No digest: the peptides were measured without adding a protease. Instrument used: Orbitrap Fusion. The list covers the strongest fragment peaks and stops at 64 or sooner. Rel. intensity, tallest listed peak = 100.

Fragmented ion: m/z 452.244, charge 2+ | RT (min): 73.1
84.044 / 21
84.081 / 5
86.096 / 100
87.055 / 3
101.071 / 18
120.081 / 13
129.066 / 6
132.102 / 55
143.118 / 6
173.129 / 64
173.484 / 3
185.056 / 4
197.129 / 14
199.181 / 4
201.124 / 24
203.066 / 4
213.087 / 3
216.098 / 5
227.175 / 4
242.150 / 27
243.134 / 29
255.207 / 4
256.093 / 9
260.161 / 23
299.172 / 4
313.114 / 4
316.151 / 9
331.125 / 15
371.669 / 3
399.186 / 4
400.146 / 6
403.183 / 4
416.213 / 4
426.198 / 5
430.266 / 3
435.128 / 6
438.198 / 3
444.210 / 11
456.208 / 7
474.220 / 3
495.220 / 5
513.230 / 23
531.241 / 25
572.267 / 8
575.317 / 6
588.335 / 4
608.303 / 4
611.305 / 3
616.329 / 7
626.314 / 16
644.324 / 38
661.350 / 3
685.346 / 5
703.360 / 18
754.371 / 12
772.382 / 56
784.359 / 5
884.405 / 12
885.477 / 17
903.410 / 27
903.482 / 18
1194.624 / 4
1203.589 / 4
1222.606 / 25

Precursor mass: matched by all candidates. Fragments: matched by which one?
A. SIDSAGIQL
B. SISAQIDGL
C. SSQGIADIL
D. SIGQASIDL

Option A. Looking at matched b and y ions, we get 12 for A, 5 for B, 2 for C and 4 for D.

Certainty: 99%
Marked peaks:
132.102  y1
260.161  y2
430.266  y4
588.335  y6
703.360  y7
201.124  b2
316.151  b3
403.183  b4
474.220  b5
531.241  b6
644.324  b7
772.382  b8
242.150  y2-H2O
243.134  y2-NH3
685.346  y7-H2O
456.208  b5-H2O
513.230  b6-H2O
626.314  b7-H2O
754.371  b8-H2O
173.129  a2
616.329  a7
903.482  p
129.066  int AG
185.056  int DS-H2O
203.066  int DS
216.098  int SAG
299.172  int GIQ
331.125  int DSAG
84.044  imm(Q-NH3)
86.096  imm(L/I)
101.071  imm(Q)